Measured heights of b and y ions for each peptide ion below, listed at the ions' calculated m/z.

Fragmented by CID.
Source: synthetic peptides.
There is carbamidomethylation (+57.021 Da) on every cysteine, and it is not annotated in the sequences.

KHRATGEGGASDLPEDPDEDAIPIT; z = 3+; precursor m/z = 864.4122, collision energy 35
(247.153,1) b4++;
(330.202,56) y3;
(419.220,1) b8++;
(422.262,1) b3;
(443.286,2) y4;
(483.249,1) b10++;
(493.299,1) b4;
(514.324,1) y5;
(526.765,1) b11++;
(584.279,12) b12++;
(594.347,1) b5;
(629.350,1) y6;
(640.821,27) b13++;
(651.369,1) b6;
(689.347,4) b14++;
(753.868,6) b15++;
(758.393,3) y7;
(780.411,4) b7;
(811.382,51) b16++;
(837.433,13) b8;
(873.420,2) y8;
(917.422,12) b18++;
(970.473,14) y9;
(981.943,1) b19++;
(1039.457,13) b20++;
(1052.523,2) b11;
(1074.975,44) b21++;
(1085.500,4) y10;
(1131.517,999) b22++;
(1163.538,1) y23++;
(1167.550,5) b12;
(1180.043,4) b23++;
(1214.542,1) y11;
(1232.067,2) y24++;
(1236.585,25) b24++;
(1280.634,2) b13;
(1311.595,13) y12;
(1424.679,2) y13;
(1506.729,1) b15;
(1539.706,1) y14;
(1621.756,4) b16;
(1811.818,1) y18

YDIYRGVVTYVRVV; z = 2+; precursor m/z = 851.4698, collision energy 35
(279.098,6) b2;
(373.256,8) y3;
(392.182,5) b3;
(418.255,1) y7++;
(434.222,1) b7++;
(472.324,8) y4;
(496.300,1) y9++;
(534.280,4) b9++;
(555.245,4) b4;
(574.351,10) y10++;
(615.811,3) b10++;
(635.388,22) y5;
(655.883,11) y11++;
(665.346,2) b11++;
(711.346,36) b5;
(712.425,999) y12++;
(736.435,45) y6;
(743.396,210) b12++;
(768.367,5) b6;
(769.938,10) y13++;
(792.930,57) b13++;
(835.504,48) y7;
(867.436,12) b7;
(934.572,16) y8;
(966.504,34) b8;
(991.594,119) y9;
(1067.552,21) b9;
(1147.695,1) y10;
(1230.615,25) b10;
(1310.758,1) y11;
(1329.684,23) b11;
(1485.785,1) b12

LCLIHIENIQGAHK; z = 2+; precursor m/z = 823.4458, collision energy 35
(274.122,124) b2;
(284.172,55) y2;
(355.209,14) y3;
(384.212,41) y7++;
(387.206,339) b3;
(412.230,112) y4;
(440.241,5) b7++;
(497.263,49) b8++;
(500.290,73) b4;
(505.275,37) y9++;
(540.289,90) y5;
(553.805,12) b9++;
(573.804,236) y10++;
(617.834,5) b10++;
(630.346,123) y11++;
(637.349,367) b5;
(646.345,16) b11++;
(653.373,140) y6;
(681.864,25) b12++;
(686.888,207) y12++;
(750.393,989) b13++;
(750.433,989) b6;
(767.416,597) y7;
(879.476,275) b7;
(896.458,666) y8;
(993.519,112) b8;
(1009.543,594) y9;
(1106.603,214) b9;
(1146.601,999) y10;
(1234.661,164) b10;
(1259.686,199) y11;
(1291.683,56) b11;
(1362.720,273) b12;
(1372.770,83) y12;
(1499.779,45) b13;
(1532.800,8) y13

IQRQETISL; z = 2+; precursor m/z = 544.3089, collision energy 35
(219.134,462) y2;
(242.150,42) b2;
(328.180,10) b5++;
(332.218,57) y3;
(378.704,63) b6++;
(398.251,44) b3;
(423.738,5) y7++;
(433.266,51) y4;
(435.246,190) b7++;
(478.762,460) b8++;
(487.767,86) y8++;
(526.310,293) b4;
(562.308,18) y5;
(655.352,138) b5;
(690.367,18) y6;
(756.400,208) b6;
(846.468,120) y7;
(869.484,999) b7;
(956.516,51) b8;
(974.527,15) y8

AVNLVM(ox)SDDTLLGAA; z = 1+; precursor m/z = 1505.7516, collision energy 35
(497.308,4) b5;
(545.329,2) y6;
(644.344,26) b6;
(731.376,9) b7;
(775.383,9) y8;
(846.403,30) b8;
(862.415,10) y9;
(961.430,47) b9;
(1009.451,36) y10;
(1062.477,89) b10;
(1108.519,11) y11;
(1175.561,343) b11;
(1221.603,6) y12;
(1288.645,683) b12;
(1335.646,40) y13;
(1345.667,234) b13;
(1416.704,999) b14;
(1434.714,12) y14

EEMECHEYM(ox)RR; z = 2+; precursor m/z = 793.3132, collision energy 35
(331.220,30) y2;
(454.214,51) y6++;
(478.255,6) y3;
(519.176,10) b4;
(534.229,393) y7++;
(598.750,32) y8++;
(641.319,285) y4;
(664.271,999) y9++;
(679.206,63) b5;
(706.257,194) b10++;
(728.792,713) y10++;
(770.361,119) y5;
(816.265,33) b6;
(907.420,4) y6;
(945.308,430) b7;
(1067.451,5) y7;
(1108.371,31) b8;
(1196.494,7) y8;
(1255.406,23) b9;
(1411.508,186) b10

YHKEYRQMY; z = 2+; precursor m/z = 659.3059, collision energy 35
(299.144,2) y4++;
(301.130,862) b2;
(313.122,14) y2;
(361.169,1) b5++;
(380.676,2) y5++;
(429.224,79) b3;
(439.219,7) b6++;
(441.180,8) y3;
(503.249,60) b7++;
(509.245,108) y7++;
(558.267,157) b4;
(568.769,609) b8++;
(577.774,535) y8++;
(597.281,95) y4;
(721.330,37) b5;
(760.345,326) y5;
(877.432,55) b6;
(889.387,571) y6;
(1005.490,24) b7;
(1017.482,999) y7;
(1136.531,9) b8;
(1154.541,3) y8

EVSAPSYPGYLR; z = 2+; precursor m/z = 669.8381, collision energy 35
(229.118,29) b2;
(288.203,30) y2;
(316.150,17) b3;
(384.706,2) y6++;
(387.187,72) b4;
(428.222,1) y7++;
(451.266,6) y3;
(476.748,509) y8++;
(484.240,7) b5;
(508.288,19) y4;
(512.267,67) y9++;
(555.783,64) y10++;
(571.272,12) b6;
(605.317,493) y11++;
(605.341,493) y5;
(734.336,51) b7;
(768.404,74) y6;
(831.388,3) b8;
(855.436,40) y7;
(888.410,3) b9;
(952.489,999) y8;
(1023.526,38) y9;
(1051.473,10) b10;
(1110.558,131) y10;
(1164.557,10) b11;
(1209.626,1) y11